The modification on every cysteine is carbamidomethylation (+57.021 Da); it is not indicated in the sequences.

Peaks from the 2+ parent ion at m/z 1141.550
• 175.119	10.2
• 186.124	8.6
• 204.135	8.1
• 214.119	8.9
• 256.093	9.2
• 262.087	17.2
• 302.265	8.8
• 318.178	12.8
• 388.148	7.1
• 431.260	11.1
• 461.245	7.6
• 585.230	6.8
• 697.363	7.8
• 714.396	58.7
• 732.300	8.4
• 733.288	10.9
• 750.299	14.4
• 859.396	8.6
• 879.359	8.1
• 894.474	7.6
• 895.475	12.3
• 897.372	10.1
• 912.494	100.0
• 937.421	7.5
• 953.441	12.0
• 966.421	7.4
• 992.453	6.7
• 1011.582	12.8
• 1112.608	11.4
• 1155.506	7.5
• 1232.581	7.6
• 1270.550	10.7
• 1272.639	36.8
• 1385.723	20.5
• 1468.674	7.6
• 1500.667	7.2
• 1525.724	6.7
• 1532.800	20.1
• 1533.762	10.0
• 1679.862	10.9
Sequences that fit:
* DTNGSQFFICTVPTPWLNGK [0.99]
Modifications: only the fixed ones
Chemical formula: C103H152N26O31S
Calculated monoisotopic mass: 2281.0838 Da
Matched intensity: 73%
Bonds covered: 11 of 19
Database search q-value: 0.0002
Protein: Peptidyl-prolyl cis-trans isomerase (Esi_0079_0074, D7G6P5)
Residues: 141-160
Protein's organism: Ectocarpus siliculosus
Order taken from the database: D1-G4, S5-Q6, T11-V12, P13-T14, P15-W16, G19-K20
Assigned peaks:
y2: 204.135
y3: 318.178
y4: 431.260
y6: 714.396
y8: 912.494
y10: 1112.608
y11: 1272.639
y12: 1385.723
y13: 1532.800
y14: 1679.862
b4: 388.148
b7: 750.299
b8: 897.372
y2-H2O: 186.124
y6-NH3: 697.363
y8-H2O: 894.474
y8-NH3: 895.475
b6-H2O: 585.230
b7-H2O: 732.300
b7-NH3: 733.288
b8-H2O: 879.359
b9-H2O: 992.453
int. CT: 262.087

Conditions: Biological source: Ectocarpus siliculosus. Proteins were proteolysed with trypsin. Note that the data were acquired on Q Exactive HF-X with HCD fragmentation.